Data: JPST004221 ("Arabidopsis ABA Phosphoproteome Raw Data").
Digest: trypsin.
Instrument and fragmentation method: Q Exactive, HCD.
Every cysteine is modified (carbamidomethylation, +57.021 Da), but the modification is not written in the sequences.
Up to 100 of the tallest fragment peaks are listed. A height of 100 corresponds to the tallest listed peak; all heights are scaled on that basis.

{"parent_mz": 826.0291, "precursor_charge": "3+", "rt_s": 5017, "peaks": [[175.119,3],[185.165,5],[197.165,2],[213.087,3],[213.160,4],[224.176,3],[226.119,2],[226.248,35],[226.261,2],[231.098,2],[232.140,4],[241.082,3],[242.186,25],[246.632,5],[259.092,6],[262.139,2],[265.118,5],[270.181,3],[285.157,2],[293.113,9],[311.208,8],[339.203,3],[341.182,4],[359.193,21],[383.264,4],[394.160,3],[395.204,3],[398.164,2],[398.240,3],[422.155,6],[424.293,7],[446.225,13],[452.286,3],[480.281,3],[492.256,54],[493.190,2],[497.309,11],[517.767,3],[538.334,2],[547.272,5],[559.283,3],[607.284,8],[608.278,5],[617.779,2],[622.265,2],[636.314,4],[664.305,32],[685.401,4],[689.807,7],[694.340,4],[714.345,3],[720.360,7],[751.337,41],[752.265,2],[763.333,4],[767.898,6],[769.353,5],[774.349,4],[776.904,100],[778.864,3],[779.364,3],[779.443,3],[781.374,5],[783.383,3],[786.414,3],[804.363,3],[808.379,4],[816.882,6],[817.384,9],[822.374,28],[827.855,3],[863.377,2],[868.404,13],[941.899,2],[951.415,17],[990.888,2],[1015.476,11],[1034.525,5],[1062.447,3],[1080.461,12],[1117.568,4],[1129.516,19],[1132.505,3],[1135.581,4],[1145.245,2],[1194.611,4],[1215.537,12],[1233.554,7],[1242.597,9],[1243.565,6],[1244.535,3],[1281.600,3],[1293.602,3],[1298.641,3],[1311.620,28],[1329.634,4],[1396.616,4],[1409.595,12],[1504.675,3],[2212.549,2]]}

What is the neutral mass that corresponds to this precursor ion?
Computed: 2475.065 Da. Method: (m/z − 1.00728) × 3.

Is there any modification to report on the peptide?
Yes. The peptide carries the following: phosphorylation on S10.

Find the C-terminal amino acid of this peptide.
That is arginine (R).

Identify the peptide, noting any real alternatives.
LVGLNPNADS[Phospho]ATYEEASGDPYGR
Certainty: secure, 99%

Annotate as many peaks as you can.
y4 = 492.256 | y7 = 751.337 | y6 = 664.305 | y8 = 822.374 | a3 = 242.186 | y9 = 951.415 | b12-H2O = 1215.537 | y10 = 1080.461 | b5 = 497.309 | y5 = 607.284 | b12 = 1233.554 | int(YEE) = 422.155 | y4 2+ = 246.632 | b11-H3PO4 = 1034.525 | a2 = 185.165 | b12-H3PO4 = 1135.581 | y2 = 232.140 | b2 = 213.160 | b13 = 1396.616 | b4 = 383.264 | b5-NH3 = 480.281 | b11 = 1132.505 | y10-H2O = 1062.447 | b3 = 270.181 | b8 = 779.443 | b13-H3PO4 = 1298.641 | y1 = 175.119 | y8-H2O = 804.363 | int(TYE) = 394.160 | y3 = 395.204 | y11 2+ = 622.265 | int(GLN) = 285.157 | int(YEEA) = 493.190 | int(PNAD) = 398.164